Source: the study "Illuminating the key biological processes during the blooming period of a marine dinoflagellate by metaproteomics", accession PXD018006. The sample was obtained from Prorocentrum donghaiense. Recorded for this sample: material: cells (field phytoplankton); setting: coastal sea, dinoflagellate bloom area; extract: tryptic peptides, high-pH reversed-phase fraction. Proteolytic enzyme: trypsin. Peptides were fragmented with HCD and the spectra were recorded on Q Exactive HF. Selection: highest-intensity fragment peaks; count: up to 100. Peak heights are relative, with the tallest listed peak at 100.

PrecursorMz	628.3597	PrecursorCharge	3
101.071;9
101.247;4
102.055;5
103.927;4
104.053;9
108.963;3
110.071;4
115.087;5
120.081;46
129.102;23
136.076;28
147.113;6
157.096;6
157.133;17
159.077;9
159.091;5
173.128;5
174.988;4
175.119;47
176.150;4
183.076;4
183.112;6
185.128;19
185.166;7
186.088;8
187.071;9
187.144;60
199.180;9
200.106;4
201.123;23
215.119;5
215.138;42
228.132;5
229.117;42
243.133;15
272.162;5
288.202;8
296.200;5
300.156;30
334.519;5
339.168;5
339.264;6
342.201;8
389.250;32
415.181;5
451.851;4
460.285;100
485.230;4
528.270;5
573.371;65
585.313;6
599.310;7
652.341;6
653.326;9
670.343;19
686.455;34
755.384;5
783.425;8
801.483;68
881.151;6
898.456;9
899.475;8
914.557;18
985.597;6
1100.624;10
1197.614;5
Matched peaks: no assignments
Best match: unknown
Neutral mass: 1882.057 Da